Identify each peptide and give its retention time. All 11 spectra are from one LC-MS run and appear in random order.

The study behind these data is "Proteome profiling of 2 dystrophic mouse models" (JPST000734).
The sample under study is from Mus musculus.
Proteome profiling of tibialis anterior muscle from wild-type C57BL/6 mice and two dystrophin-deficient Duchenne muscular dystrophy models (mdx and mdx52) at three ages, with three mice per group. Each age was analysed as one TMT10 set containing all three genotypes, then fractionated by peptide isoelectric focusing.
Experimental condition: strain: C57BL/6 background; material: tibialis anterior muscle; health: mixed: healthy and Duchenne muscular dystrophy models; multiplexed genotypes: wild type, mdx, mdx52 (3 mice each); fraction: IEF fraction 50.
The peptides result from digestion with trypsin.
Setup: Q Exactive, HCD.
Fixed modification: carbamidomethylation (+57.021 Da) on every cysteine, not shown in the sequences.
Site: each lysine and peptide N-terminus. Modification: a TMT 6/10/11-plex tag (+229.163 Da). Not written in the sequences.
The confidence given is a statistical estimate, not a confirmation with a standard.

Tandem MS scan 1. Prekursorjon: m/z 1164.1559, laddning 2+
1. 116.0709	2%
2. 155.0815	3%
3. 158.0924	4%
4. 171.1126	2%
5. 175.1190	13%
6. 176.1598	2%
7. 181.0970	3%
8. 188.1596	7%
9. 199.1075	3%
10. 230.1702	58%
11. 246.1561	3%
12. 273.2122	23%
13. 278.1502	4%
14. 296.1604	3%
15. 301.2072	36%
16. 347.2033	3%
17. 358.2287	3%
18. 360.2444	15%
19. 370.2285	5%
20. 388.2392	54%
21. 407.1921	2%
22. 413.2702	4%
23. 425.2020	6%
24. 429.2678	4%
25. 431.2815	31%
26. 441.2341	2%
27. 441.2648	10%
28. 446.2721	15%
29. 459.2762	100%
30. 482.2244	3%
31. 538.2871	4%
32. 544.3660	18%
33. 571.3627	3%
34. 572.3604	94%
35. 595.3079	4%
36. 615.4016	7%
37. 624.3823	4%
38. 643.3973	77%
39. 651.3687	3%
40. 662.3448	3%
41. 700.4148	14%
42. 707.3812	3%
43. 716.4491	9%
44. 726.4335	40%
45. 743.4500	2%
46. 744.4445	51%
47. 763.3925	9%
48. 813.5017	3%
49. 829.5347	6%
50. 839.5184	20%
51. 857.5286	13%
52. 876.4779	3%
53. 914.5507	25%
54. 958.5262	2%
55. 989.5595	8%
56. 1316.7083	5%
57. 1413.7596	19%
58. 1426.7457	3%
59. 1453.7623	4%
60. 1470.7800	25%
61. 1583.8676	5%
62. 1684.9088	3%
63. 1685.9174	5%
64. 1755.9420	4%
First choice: ASALATIGPPTELITSEVTAR
Estimated probability: 0.99
Assignments:
155.08 → int(GP)
158.09 → y1-NH3
171.11 → int(IG)
175.12 → y1
181.10 → int(PT-H2O)
199.11 → int(PT)
230.17 → whole tag
246.16 → y2
273.21 → a1
278.15 → int(PPT-H2O)
296.16 → int(PPT)
301.21 → b1
347.20 → y3
360.24 → a2
370.23 → b2-H2O
388.24 → b2
425.20 → int(PPTE)
431.28 → a3
441.23 → int(PTEL)
441.26 → b3-H2O
446.27 → y4
459.28 → b3
538.29 → int(PPTEL)
544.37 → a4
572.36 → b4
615.40 → a5
643.40 → b5
651.37 → int(PPTELI)
662.34 → y6
707.38 → y13^2
716.45 → a6
726.43 → b6-H2O
744.44 → b6
763.39 → y7
829.53 → a7
839.52 → b7-H2O
857.53 → b7
876.48 → y8
914.55 → b8
989.56 → y9
1316.71 → y12
1413.76 → y13
1453.76 → y14-NH3
1470.78 → y14
1583.87 → y15
1684.91 → y16
1685.92 → y16 isotope
1755.94 → y17
RT (min): 57.1

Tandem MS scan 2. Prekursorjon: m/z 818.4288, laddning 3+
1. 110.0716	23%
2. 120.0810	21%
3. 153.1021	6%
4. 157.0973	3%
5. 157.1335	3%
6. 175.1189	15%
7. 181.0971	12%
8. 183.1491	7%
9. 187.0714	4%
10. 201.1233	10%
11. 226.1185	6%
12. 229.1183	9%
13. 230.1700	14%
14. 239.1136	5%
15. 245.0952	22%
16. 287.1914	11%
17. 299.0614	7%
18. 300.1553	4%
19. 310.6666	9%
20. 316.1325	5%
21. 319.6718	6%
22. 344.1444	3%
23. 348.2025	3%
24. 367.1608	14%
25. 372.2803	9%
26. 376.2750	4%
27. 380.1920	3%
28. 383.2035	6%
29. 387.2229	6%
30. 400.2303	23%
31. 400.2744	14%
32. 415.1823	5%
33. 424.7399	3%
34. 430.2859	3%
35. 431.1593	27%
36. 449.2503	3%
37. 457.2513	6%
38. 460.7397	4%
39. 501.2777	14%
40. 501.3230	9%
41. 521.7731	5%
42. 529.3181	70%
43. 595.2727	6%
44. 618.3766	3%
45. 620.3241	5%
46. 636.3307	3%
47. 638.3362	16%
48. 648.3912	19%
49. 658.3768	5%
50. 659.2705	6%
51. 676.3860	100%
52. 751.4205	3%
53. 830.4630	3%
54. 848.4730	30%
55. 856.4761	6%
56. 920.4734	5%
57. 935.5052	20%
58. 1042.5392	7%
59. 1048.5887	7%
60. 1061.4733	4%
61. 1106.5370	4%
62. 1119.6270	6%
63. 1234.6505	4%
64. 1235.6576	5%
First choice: GIEFPM(ox)ADLDALSPIHTPQR
Estimated probability: 0.99
Assignments:
110.07 → immonium H
120.08 → immonium F
175.12 → y1
187.07 → int(AD)
201.12 → int(LS)
226.12 → int(PQ)
229.12 → int(DL)
230.17 → whole tag
239.11 → int(HT)
245.10 → int(PM(ox))
287.19 → b1
300.16 → int(ADL)
310.67 → y5-H2O^2
316.13 → int(PM(ox)A)
319.67 → y5^2
344.14 → int(DLD)
348.20 → int(PIH)
372.28 → a2
383.20 → y3-NH3
400.23 → y3
400.27 → b2
415.18 → int(ADLD)
424.74 → y7^2
431.16 → int(PM(ox)AD)
449.25 → int(PIHT)
501.28 → y4
501.32 → a3
529.32 → b3
620.32 → y5-H2O
638.34 → y5
648.39 → a4
658.38 → b4-H2O
659.27 → int(PM(ox)ADLD)
676.39 → b4
751.42 → y6
830.46 → y7-H2O
848.47 → y7
856.48 → b6-CH4SO
920.47 → b6
935.51 → y8
1042.54 → b8-CH4SO
1048.59 → y9
1106.54 → b8
1119.63 → y10
1234.65 → y11
1235.66 → y11 isotope
RT (min): 54.5

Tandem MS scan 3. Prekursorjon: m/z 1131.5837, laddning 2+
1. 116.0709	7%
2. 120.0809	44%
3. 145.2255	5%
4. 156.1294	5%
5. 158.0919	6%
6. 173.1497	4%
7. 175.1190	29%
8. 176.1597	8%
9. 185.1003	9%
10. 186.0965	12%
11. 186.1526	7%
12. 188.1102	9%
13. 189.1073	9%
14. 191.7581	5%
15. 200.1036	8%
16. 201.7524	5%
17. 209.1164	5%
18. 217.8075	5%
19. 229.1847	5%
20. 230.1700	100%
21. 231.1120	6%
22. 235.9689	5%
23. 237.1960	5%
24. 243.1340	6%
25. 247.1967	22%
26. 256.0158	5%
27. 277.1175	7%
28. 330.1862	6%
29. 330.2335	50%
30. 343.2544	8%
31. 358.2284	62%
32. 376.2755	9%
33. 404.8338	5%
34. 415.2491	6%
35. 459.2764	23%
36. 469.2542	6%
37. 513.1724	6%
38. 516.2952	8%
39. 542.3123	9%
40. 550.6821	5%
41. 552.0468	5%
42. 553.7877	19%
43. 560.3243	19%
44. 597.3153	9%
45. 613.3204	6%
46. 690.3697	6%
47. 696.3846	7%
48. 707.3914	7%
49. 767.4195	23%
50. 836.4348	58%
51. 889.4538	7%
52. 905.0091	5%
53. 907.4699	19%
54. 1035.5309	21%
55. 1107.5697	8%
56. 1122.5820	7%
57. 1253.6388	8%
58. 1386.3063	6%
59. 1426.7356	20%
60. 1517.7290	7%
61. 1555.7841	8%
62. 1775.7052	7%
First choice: QTTFEAQAFLEAVQFFR
Estimated probability: 0.90
Assignments:
120.08 → immonium F
158.09 → y1-NH3
175.12 → y1
200.10 → int(AQ)
230.17 → whole tag
243.13 → int(LE)
277.12 → int(FE)
330.23 → a1
358.23 → b1
459.28 → b2
469.25 → y3
542.31 → b3-H2O
560.32 → b3
597.32 → y4
690.37 → b4-NH3
696.38 → y5
707.39 → b4
767.42 → y6
836.43 → b5
889.45 → b6-H2O
907.47 → b6
1035.53 → b7
1122.58 → prec-H2O^2
1253.64 → b9
1426.74 → y12
1555.78 → y13
RT (min): 61.0

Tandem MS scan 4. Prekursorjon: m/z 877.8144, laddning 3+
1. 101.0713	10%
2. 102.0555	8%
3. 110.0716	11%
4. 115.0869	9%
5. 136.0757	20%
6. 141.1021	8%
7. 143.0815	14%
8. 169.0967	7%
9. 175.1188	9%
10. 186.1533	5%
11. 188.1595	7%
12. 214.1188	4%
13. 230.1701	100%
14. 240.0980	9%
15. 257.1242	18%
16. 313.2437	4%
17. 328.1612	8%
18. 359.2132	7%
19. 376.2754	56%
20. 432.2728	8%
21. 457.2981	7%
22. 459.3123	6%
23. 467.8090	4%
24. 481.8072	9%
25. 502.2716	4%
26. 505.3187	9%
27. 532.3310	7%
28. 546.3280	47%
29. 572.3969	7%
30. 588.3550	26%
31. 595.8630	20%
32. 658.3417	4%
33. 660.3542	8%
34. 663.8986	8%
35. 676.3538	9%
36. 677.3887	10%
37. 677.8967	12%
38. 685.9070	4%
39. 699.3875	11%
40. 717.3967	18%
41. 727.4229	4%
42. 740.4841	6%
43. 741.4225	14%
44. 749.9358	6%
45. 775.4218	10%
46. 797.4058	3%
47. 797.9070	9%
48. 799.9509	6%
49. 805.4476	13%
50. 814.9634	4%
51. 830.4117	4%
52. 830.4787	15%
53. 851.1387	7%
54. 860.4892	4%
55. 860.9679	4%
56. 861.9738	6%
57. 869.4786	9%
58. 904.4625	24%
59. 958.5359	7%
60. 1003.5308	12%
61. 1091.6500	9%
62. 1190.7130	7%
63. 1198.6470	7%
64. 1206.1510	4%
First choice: EFKVEVYQQQIEM(ox)EK
Estimated probability: 0.99
Assignments:
101.07 → immonium Q
102.06 → immonium E
136.08 → immonium Y
230.17 → whole tag
359.21 → b1
376.28 → y1
432.27 → b3^2
481.81 → b4^2
505.32 → y2
546.33 → b5^2
588.36 → y3-CH4SO
595.86 → b6^2
677.39 → b7^2
677.90 → b7^2 isotope
717.40 → y4-CH4SO
741.42 → b8^2
805.45 → b9^2
830.48 → y5-CH4SO
860.97 → b10-NH3^2
869.48 → b10^2
958.54 → y6-CH4SO
1091.65 → b5
1190.71 → b6
RT (min): 45.4

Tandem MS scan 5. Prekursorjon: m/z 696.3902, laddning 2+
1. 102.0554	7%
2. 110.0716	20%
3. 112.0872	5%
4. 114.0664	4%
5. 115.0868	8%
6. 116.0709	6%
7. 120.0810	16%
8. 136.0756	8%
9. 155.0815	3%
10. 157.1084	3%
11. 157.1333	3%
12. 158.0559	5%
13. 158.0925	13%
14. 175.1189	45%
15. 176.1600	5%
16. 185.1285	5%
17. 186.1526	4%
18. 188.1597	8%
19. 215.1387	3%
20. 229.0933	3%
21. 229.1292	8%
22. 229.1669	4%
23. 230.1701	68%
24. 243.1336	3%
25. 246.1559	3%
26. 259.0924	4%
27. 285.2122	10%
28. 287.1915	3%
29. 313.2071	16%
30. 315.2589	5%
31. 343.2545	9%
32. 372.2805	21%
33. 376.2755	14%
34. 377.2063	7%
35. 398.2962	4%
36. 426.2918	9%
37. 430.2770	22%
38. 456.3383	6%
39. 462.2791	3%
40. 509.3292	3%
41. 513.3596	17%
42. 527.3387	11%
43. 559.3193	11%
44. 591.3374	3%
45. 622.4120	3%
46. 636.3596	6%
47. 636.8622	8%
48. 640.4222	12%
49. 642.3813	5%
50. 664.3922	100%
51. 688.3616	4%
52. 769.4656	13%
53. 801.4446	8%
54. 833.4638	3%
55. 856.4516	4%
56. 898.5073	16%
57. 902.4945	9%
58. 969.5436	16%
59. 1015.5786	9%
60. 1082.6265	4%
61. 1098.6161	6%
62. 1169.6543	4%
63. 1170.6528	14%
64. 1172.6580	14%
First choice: M(ox)ITIEEALAR
Estimated probability: 0.99
Assignments:
102.06 → immonium E
112.09 → immonium R-NH3
157.11 → y1-H2O
158.09 → y1-NH3
175.12 → y1
229.13 → y2-NH3
230.17 → whole tag
246.16 → y2
377.21 → b1
426.29 → b2-CH4SO
430.28 → y4
527.34 → b3-CH4SO
559.32 → y5
591.34 → b3
640.42 → b4-CH4SO
664.39 → prec-CH4SO^2
688.36 → y6
769.47 → b5-CH4SO
801.44 → y7
833.46 → b5
898.51 → b6-CH4SO
902.49 → y8
969.54 → b7-CH4SO
1015.58 → y9
1082.63 → b8-CH4SO
RT (min): 46.9

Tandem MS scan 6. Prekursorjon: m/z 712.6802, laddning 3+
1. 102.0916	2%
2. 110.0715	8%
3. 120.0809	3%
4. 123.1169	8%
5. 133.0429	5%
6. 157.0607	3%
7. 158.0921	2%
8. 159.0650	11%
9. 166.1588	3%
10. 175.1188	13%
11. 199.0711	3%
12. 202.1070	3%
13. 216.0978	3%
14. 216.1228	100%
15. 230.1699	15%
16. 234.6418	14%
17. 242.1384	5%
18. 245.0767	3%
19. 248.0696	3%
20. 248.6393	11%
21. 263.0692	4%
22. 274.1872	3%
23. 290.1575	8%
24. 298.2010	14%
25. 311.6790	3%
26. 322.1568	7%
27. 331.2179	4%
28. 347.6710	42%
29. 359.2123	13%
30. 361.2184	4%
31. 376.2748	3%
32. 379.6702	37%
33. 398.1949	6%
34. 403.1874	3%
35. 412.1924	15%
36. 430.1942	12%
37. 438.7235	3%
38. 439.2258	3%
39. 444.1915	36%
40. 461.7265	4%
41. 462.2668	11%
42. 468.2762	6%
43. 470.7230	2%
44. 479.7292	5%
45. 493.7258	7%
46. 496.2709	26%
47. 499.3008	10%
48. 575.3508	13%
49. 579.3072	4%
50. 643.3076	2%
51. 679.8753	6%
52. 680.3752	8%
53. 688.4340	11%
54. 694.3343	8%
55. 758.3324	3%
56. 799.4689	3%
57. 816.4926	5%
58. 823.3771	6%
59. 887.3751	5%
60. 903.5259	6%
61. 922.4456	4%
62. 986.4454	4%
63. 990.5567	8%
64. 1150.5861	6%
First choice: EHM(ox)DEVCSSQLLTSVR
Estimated probability: 0.99
Assignments:
110.07 → immonium H
133.04 → immonium C(cam)
158.09 → y1-NH3
175.12 → y1
216.10 → int(SQ)
230.17 → whole tag
245.08 → int(DE)
248.07 → int(CS)
248.64 → b2^2
263.07 → int(M(ox)D)
274.19 → y2
322.16 → b3^2
331.22 → a1
359.21 → b1
361.22 → y3
379.67 → b4^2
444.19 → b5^2
462.27 → y4
468.28 → a2
493.73 → b6^2
496.27 → b2
575.35 → y5
579.31 → b3-CH4SO
643.31 → b3
688.43 → y6
694.33 → b4-CH4SO
758.33 → b4
799.47 → y7-NH3
816.49 → y7
823.38 → b5-CH4SO
887.38 → b5
903.53 → y8
922.45 → b6-CH4SO
986.45 → b6
990.56 → y9
1150.59 → y10
RT (min): 34.7

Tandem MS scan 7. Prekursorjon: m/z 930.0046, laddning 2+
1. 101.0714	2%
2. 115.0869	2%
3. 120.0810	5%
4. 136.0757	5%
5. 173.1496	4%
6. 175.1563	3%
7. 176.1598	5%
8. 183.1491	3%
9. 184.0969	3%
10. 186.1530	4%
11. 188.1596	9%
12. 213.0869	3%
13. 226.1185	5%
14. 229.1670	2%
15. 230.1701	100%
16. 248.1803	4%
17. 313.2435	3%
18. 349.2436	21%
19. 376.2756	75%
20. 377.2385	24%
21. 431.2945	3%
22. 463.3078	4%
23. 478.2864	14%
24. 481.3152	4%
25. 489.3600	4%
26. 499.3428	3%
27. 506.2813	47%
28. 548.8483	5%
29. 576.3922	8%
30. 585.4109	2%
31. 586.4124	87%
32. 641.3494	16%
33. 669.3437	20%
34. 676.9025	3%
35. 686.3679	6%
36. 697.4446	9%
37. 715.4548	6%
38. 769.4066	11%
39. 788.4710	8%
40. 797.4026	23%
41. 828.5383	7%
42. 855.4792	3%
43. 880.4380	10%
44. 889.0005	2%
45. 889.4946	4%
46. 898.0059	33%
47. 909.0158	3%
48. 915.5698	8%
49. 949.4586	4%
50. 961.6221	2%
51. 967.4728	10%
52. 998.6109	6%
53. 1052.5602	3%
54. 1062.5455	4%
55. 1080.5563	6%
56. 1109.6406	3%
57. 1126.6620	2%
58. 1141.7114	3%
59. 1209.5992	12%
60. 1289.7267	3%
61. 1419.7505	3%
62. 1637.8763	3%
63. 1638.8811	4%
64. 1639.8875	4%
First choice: FEYQM(ox)SLEPIK
Estimated probability: 0.99
Assignments:
101.07 → immonium Q
120.08 → immonium F
136.08 → immonium Y
230.17 → whole tag
349.24 → a1
376.28 → y1
377.24 → b1
478.29 → a2
489.36 → y2
506.28 → b2
586.41 → y3
641.35 → a3
669.34 → b3
697.44 → y4-H2O
715.45 → y4
769.41 → a4
797.40 → b4
828.54 → y5
880.44 → b5-CH4SO
898.01 → prec-CH4SO^2
915.57 → y6
967.47 → b6-CH4SO
998.61 → y7-CH4SO
1080.56 → b7-CH4SO
1126.66 → y8-CH4SO
1209.60 → b8-CH4SO
1289.73 → y9-CH4SO
RT (min): 49.0

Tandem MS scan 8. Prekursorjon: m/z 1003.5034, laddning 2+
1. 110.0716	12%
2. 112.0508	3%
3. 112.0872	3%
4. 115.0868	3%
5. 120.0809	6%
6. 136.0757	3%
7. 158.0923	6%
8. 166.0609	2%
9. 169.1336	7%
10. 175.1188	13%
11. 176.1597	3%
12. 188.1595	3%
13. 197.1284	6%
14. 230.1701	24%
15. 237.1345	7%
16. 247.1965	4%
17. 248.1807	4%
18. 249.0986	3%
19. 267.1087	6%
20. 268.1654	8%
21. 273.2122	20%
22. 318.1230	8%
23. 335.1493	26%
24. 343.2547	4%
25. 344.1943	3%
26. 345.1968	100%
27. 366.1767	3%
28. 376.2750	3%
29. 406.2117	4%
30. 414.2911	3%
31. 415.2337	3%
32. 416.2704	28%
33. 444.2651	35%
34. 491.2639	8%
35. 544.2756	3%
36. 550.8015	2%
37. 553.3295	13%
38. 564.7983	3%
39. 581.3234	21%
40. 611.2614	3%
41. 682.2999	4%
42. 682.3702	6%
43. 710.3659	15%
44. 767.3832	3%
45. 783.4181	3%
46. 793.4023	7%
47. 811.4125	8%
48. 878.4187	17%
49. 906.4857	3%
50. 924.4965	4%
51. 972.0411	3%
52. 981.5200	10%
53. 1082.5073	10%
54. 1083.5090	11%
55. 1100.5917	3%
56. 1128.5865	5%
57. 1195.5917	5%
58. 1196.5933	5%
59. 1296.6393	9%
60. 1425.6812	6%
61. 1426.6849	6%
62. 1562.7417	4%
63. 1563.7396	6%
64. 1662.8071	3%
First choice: DVHETLGFPVAFECR
Estimated probability: 0.99
Assignments:
110.07 → immonium H
112.09 → immonium R-NH3
120.08 → immonium F
158.09 → y1-NH3
169.13 → int(PV-CO)
175.12 → y1
197.13 → int(PV)
230.17 → whole tag
237.13 → int(VH)
249.10 → int(HE-H2O)
267.11 → int(HE)
268.17 → int(PVA)
318.12 → y2-NH3
335.15 → y2
344.19 → int(FPV)
345.20 → b1
366.18 → int(VHE)
415.23 → int(LGFP)
416.27 → a2
444.27 → b2
491.26 → b7^2
544.28 → int(PVAFE)
553.33 → a3
564.80 → b8^2
581.32 → b3
611.26 → y4
682.30 → y5
682.37 → a4
710.37 → b4
783.42 → a5
793.40 → b5-H2O
811.41 → b5
878.42 → y7
906.49 → b6-H2O
924.50 → b6
981.52 → b7
1082.51 → y9
1083.51 → y9 isotope
1100.59 → a8
1128.59 → b8
1195.59 → y10
1196.59 → y10 isotope
1296.64 → y11
1425.68 → y12
1426.68 → y12 isotope
1562.74 → y13
1563.74 → y13 isotope
RT (min): 50.1

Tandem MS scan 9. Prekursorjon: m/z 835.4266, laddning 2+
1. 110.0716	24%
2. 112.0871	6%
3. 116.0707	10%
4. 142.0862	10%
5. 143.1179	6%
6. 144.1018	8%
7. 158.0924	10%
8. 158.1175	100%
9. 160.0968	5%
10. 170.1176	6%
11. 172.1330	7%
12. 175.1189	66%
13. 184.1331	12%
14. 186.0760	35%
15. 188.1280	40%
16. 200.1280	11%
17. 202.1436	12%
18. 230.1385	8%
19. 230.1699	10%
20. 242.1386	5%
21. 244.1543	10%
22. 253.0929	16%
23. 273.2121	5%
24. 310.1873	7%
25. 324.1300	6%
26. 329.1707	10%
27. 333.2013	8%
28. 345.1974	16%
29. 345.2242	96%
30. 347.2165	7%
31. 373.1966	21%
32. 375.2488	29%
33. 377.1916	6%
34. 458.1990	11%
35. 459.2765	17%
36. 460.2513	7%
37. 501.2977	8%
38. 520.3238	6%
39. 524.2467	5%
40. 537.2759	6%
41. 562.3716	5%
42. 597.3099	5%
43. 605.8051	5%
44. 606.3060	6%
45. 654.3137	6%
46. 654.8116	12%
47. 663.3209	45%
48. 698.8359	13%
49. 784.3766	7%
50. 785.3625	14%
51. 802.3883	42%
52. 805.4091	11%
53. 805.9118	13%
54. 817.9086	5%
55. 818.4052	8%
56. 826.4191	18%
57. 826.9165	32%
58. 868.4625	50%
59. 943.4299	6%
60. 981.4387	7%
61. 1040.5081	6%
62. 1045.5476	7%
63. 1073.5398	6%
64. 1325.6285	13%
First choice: DREGDSALHDAVR
Estimated probability: 0.99
Assignments:
110.07 → immonium H
112.09 → immonium R-NH3
158.09 → y1-NH3
175.12 → y1
230.17 → whole tag
253.09 → int(HD)
324.13 → int(HDA)
345.20 → b1
345.22 → y3
458.20 → int(REGD)
460.25 → y4
501.30 → b2
537.28 → b8^2
597.31 → y5
605.81 → b9^2
606.31 → b9^2 isotope
654.31 → b10-H2O^2
663.32 → b10^2
698.84 → b11^2
784.38 → b5-H2O
785.36 → b5-NH3
802.39 → b5
826.42 → prec-H2O^2
826.92 → prec-NH3^2
868.46 → y8
943.43 → b7-NH3
1040.51 → y10
1045.55 → a8
1073.54 → b8
1325.63 → b10
RT (min): 17.2

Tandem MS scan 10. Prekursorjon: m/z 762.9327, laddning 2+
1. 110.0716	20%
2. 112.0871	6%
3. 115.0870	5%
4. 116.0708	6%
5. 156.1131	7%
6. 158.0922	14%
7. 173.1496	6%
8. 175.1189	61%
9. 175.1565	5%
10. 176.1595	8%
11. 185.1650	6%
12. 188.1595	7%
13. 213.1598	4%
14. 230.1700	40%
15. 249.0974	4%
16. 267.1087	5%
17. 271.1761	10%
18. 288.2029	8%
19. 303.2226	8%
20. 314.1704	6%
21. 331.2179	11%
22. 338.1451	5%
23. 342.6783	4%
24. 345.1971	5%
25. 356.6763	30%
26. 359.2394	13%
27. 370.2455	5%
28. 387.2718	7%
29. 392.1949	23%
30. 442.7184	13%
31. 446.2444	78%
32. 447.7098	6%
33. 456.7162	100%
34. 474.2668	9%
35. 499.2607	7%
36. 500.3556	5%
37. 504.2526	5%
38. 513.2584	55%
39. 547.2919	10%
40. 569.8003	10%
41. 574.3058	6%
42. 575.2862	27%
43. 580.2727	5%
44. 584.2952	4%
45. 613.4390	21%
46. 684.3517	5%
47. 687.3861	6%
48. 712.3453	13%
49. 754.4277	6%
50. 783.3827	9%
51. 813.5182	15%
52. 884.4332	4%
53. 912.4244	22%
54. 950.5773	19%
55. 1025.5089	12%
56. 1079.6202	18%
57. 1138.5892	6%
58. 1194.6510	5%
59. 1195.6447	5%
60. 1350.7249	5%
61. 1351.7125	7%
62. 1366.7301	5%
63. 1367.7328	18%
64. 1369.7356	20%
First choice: TDEHAELIVLR
Estimated probability: 0.99
Assignments:
110.07 → immonium H
112.09 → immonium R-NH3
158.09 → y1-NH3
175.12 → y1
185.17 → int(IV-CO)
213.16 → int(IV)
230.17 → whole tag
249.10 → int(EH-H2O)
267.11 → int(EH)
271.18 → y2-NH3
288.20 → y2
303.22 → a1
314.17 → int(AEL)
331.22 → b1
338.15 → int(EHA)
370.25 → y3-NH3
387.27 → y3
392.19 → b5^2
446.24 → b2
447.71 → b6-H2O^2
456.72 → b6^2
500.36 → y4
504.25 → b7-H2O^2
513.26 → b7^2
547.29 → a3
569.80 → b8^2
575.29 → b3
613.44 → y5
684.35 → a4
712.35 → b4
783.38 → b5
813.52 → y7
884.43 → a6
912.42 → b6
950.58 → y8
1025.51 → b7
1079.62 → y9
1138.59 → b8
1194.65 → y10
1195.64 → y10 isotope
Probably mixed in: DTQLHLDDALR [z=2] - y3 359.24, y4 474.27, b3 574.31, b4 687.39, b10 1351.71
RT (min): 38.5

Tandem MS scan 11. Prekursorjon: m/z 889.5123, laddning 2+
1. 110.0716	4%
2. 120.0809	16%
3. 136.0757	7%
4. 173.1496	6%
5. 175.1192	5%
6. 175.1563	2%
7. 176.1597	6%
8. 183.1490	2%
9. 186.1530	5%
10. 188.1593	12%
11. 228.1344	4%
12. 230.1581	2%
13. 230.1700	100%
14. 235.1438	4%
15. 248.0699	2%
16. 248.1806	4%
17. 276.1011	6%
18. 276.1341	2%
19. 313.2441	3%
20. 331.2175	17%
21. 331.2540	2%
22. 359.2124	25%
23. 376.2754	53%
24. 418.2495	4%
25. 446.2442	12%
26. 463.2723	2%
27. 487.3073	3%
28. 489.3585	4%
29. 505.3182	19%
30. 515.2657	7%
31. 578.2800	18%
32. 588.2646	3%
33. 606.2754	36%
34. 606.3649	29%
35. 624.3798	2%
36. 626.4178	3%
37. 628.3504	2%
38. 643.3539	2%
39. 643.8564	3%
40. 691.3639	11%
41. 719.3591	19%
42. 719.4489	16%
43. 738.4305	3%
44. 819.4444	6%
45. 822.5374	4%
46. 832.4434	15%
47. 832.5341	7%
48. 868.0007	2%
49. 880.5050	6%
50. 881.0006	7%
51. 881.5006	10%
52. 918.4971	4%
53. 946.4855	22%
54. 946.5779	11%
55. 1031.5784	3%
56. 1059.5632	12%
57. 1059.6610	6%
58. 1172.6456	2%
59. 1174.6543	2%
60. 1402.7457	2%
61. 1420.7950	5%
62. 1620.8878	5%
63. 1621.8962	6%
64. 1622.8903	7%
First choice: ESCILNLLTEK
Estimated probability: 0.99
Assignments:
228.13 → int(LN)
230.17 → whole tag
248.07 → int(SC)
331.22 → a1
359.21 → b1
376.28 → y1
418.25 → a2
446.24 → b2
487.31 → y2-H2O
505.32 → y2
578.28 → a3
588.26 → b3-H2O
606.28 → b3
606.36 → y3
691.36 → a4
719.36 → b4
719.45 → y4
832.44 → b5
832.53 → y5
880.51 → prec-H2O^2
881.00 → prec-NH3^2
881.50 → prec-NH3^2 isotope
918.50 → a6
946.49 → b6
946.58 → y6
1031.58 → a7
1059.56 → b7
1059.66 → y7
1172.65 → b8
1402.75 → b10
RT (min): 56.8